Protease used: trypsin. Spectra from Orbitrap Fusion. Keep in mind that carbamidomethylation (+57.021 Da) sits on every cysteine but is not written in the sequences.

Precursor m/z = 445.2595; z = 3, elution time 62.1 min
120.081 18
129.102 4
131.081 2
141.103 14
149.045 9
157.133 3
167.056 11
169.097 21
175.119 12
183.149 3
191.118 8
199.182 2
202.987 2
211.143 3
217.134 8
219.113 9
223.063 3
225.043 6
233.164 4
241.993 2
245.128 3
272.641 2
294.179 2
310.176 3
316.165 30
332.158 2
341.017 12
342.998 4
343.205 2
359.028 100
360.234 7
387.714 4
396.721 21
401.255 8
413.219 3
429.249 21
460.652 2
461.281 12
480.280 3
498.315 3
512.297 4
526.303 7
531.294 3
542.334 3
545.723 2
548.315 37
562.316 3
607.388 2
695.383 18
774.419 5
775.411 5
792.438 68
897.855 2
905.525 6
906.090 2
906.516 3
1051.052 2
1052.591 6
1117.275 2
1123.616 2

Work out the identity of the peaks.
175.12,y1+
360.23,y3+
461.28,y4+
548.32,y5+
695.38,y6+
792.44,y7+
396.72,y7++
905.53,y8+
1052.59,y9+
1123.62,y10+
562.32,y10++
211.14,b2+
429.25,b4+
542.33,b5+
343.21,y3-NH3+
531.29,y5-NH3+
774.42,y7-H2O+
775.41,y7-NH3+
387.71,y7-H2O++
183.15,a2+
401.26,a4+
141.10,int(PA-CO)
169.10,int(PA)
191.12,int(AF-CO)
217.13,int(PF-CO)
219.11,int(AF)
245.13,int(PF)
316.17,int(PAF)
332.16,int(PFS)
526.30,int(PAFLP)
120.08,F immonium

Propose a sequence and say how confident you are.
* IPAFLPFSTGKR (99%)

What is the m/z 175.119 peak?
Ion: y1+. m/z: 175.119. Corresponds to the last residue (R), charge 1+.

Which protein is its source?
Cytochrome P450 2A12 (Cyp2a12, P56593), residues 424 to 435.